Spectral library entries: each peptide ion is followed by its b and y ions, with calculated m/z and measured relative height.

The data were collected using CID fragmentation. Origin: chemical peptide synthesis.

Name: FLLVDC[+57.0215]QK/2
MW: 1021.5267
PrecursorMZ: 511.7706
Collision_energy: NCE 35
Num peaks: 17
147.11 1 y1
261.16 45 b2
275.17 1 y2
275.62 1 y4^2+
325.15 1 y5^2+
374.24 20 b3
381.69 8 y6^2+
435.20 7 y3
438.24 2 y7^2+
473.31 11 b4
550.23 32 y4
588.34 5 b5
649.30 49 y5
748.37 1 b6
762.38 100 y6
875.47 2 y7
876.43 2 b7

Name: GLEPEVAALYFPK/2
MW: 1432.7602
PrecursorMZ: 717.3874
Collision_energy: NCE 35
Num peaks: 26
244.17 4 y2
300.16 6 b3
369.71 1 y6^2+
391.23 16 y3
397.21 1 b4
405.23 1 y7^2+
454.77 1 y8^2+
519.29 1 y9^2+
526.25 1 b5
554.30 10 y4
567.81 100 y10^2+
625.32 10 b6
667.38 8 y5
688.88 1 y12^2+
696.36 7 b7
738.42 12 y6
767.39 4 b8
809.46 17 y7
880.48 7 b9
908.52 5 y8
1037.57 2 y9
1043.54 16 b10
1134.62 55 y10
1190.61 7 b11
1263.66 2 y11
1287.66 1 b12

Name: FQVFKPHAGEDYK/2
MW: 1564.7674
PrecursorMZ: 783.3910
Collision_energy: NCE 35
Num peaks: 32
276.13 32 b2
310.18 21 y2
374.21 1 b6^2+
375.20 25 b3
410.19 1 y7^2+
425.20 4 y3
478.26 1 b8^2+
506.77 1 b9^2+
522.27 10 b4
554.25 1 y4
571.29 1 b10^2+
596.29 3 y10^2+
611.27 10 y5
628.81 16 b11^2+
645.83 19 y11^2+
650.37 3 b5
682.30 11 y6
709.86 2 y12^2+
710.34 12 b12^2+
747.42 4 b6
819.36 6 y7
884.48 7 b7
916.42 100 y8
955.51 5 b8
1012.54 2 b9
1044.51 18 y9
1141.58 7 b10
1191.58 27 y10
1256.61 44 b11
1290.65 15 y11
1418.71 1 y12
1419.67 3 b12

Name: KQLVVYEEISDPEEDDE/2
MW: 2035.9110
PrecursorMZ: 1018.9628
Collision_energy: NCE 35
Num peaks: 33
370.24 2 b3
378.11 1 y3
469.31 7 b4
495.27 1 b8^2+
507.16 4 y4
568.38 19 b5
595.33 1 b10^2+
636.20 2 y5
701.37 4 b12^2+
731.45 13 b6
733.25 100 y6
830.41 9 b14^2+
848.28 27 y7
860.49 19 b7
887.92 9 b15^2+
935.31 43 y8
945.44 19 b16^2+
989.53 22 b8
1048.40 13 y9
1102.61 55 b9
1177.44 19 y10
1189.65 23 b10
1304.67 80 b11
1306.48 33 y11
1401.73 1 b12
1469.54 23 y12
1530.77 6 b13
1568.61 8 y13
1659.81 2 b14
1667.68 2 y14
1774.84 1 b15
1780.76 1 y15
1889.87 1 b16

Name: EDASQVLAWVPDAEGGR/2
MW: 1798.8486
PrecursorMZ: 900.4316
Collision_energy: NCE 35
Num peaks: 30
289.16 1 y3
316.11 1 b3
403.15 1 b4
418.20 1 y4
489.24 4 y5
493.74 1 y9^2+
531.20 1 b5
604.27 1 y6
630.27 5 b6
699.36 1 y13^2+
701.32 100 y7
743.36 10 b7
778.40 1 y15^2+
800.39 64 y8
814.39 18 b8
835.91 1 y16^2+
986.47 46 y9
1000.47 34 b9
1057.51 29 y10
1099.54 50 b10
1170.59 21 y11
1196.59 1 b11
1269.66 5 y12
1311.62 1 b12
1382.66 1 b13
1397.72 1 y13
1484.75 1 y14
1511.70 1 b14
1555.79 1 y15
1568.72 1 b15

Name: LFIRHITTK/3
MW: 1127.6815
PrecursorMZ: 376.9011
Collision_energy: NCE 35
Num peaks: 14
124.58 1 y2^2+
231.65 19 y4^2+
390.75 48 b6^2+
441.27 29 b7^2+
462.29 77 y4
491.80 33 b8^2+
530.34 14 b4
599.35 19 y5
667.40 100 b5
755.45 3 y6
780.49 8 b6
868.54 1 y7
881.54 1 b7
982.58 1 b8

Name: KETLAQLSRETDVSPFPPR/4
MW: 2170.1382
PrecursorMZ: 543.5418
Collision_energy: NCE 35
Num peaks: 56
175.12 10 y1
180.10 1 b3^2+
185.12 6 y3^2+
258.14 3 b2
272.16 4 b5^2+
272.17 4 y2
307.18 66 y5^2+
336.19 2 b6^2+
343.20 4 b9^3+
350.69 11 y6^2+
359.19 14 b3
369.22 28 y3
386.22 5 b10^3+
392.73 8 b7^2+
400.23 4 y7^2+
434.23 7 y11^3+
436.25 5 b8^2+
458.24 7 b12^3+
463.24 4 y12^3+
472.28 10 b4
491.26 17 b13^3+
508.26 33 y9^2+
514.30 45 b9^2+
516.29 18 y4
520.27 55 b14^3+
552.62 9 b15^3+
567.30 7 y15^3+
572.79 7 y10^2+
604.99 3 y16^3+
613.35 31 y5
629.34 13 b11^2+
634.00 7 b17^3+
638.67 12 y17^3+
666.35 7 b18^3+
671.37 25 b6
681.69 24 y18^3+
686.86 21 b12^2+
694.35 8 y12^2+
700.38 22 y6
736.39 34 b13^2+
750.89 17 y13^2+
779.91 100 b14^2+
784.46 3 b7
799.45 4 y7
828.43 5 b15^2+
850.44 1 y15^2+
871.49 1 b8
901.97 2 b16^2+
914.47 1 y8
950.49 1 b17^2+
957.51 1 y17^2+
1015.52 1 y9
1144.56 1 y10
1156.63 1 b10
1257.68 1 b11
1372.71 1 b12

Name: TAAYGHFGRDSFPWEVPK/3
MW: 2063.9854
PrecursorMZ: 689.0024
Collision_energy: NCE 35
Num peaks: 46
244.13 17 b3
244.17 17 y2
301.14 1 b6^2+
343.23 5 y3
374.67 1 b7^2+
378.21 8 y6^2+
403.19 1 b8^2+
407.19 2 b4
451.74 2 y7^2+
464.21 1 b5
472.28 1 y4
481.24 2 b9^2+
495.26 1 y8^2+
538.75 7 b10^2+
582.27 10 b11^2+
601.27 4 b6
630.82 3 y10^2+
655.80 29 b12^2+
658.36 2 y5
659.33 11 y11^2+
704.33 2 b13^2+
732.87 15 y12^2+
748.34 3 b7
755.41 21 y6
797.37 3 b14^2+
801.40 21 y13^2+
805.36 1 b8
829.91 68 y14^2+
861.89 41 b15^2+
902.48 9 y7
911.42 100 b16^2+
911.44 100 y15^2+
946.96 99 y16^2+
959.95 1 b17^2+
961.46 1 b9
982.48 5 y17^2+
989.51 5 y8
1076.49 1 b10
1104.54 2 y9
1163.52 1 b11
1260.64 1 y10
1310.59 8 b12
1317.66 1 y11
1407.64 1 b13
1464.73 1 y12
1722.77 1 b15

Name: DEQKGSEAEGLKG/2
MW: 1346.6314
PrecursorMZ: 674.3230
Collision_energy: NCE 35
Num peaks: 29
204.13 8 y2
245.08 9 b2
287.66 1 y6^2+
317.22 3 y3
323.15 1 b6^2+
373.14 11 b3
374.24 18 y4
387.67 1 b7^2+
424.21 1 y9^2+
488.26 11 y10^2+
501.23 4 b4
503.28 12 y5
516.22 5 b10^2+
552.29 32 y11^2+
558.25 8 b5
574.32 24 y6
616.81 51 y12^2+
636.81 21 b12^2+
645.28 7 b6
703.36 8 y7
774.33 9 b7
790.39 13 y8
845.36 5 b8
847.42 100 y9
974.41 14 b9
975.51 38 y10
1031.43 9 b10
1103.57 4 y11
1144.51 47 b11

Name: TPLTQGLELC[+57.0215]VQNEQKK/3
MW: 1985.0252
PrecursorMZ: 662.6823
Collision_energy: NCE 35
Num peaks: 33
199.11 3 b2
202.14 1 y3^2+
275.21 1 y2
312.19 11 b3
403.27 2 y3
413.24 8 b4
437.24 4 y7^2+
517.26 3 y8^2+
532.31 3 y4
541.30 5 b5
573.80 12 y9^2+
598.32 3 b6
638.32 3 y10^2+
646.35 7 y5
694.86 10 y11^2+
711.40 4 b7
723.37 56 y12^2+
774.41 5 y6
787.40 43 y13^2+
837.93 100 y14^2+
840.45 11 b8
873.48 4 y7
894.47 98 y15^2+
920.47 1 b16^2+
943.00 5 y16^2+
953.53 5 b9
1033.51 3 y8
1146.59 1 y9
1212.63 2 b11
1340.69 1 b12
1388.72 1 y11
1583.77 1 b14
1674.85 1 y14

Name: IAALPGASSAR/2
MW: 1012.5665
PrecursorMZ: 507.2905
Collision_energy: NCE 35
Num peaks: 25
175.12 1 y1
185.13 5 b2
246.13 1 y5^2+
246.16 1 y2
256.17 22 b3
274.64 1 y6^2+
323.17 4 y7^2+
333.19 1 y3
369.25 36 b4
379.71 3 y8^2+
415.23 1 y9^2+
420.22 2 y4
450.75 1 y10^2+
466.30 1 b5
491.26 1 y5
523.32 1 b6
548.28 2 y6
594.36 2 b7
645.33 100 y7
681.39 1 b8
758.42 3 y8
768.43 1 b9
829.45 12 y9
839.46 1 b10
900.49 1 y10

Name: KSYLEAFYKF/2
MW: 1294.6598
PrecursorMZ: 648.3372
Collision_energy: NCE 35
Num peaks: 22
216.13 1 b2
294.18 12 y2
311.17 1 b5^2+
346.68 1 b6^2+
379.20 2 b3
420.22 1 b7^2+
457.24 10 y3
459.24 1 y7^2+
492.28 6 b4
540.77 1 y8^2+
565.80 6 b9^2+
604.31 11 y4
621.32 14 b5
675.35 17 y5
692.36 10 b6
804.39 13 y6
839.43 37 b7
917.48 8 y7
1002.49 100 b8
1080.54 15 y8
1130.59 12 b9
1167.57 43 y9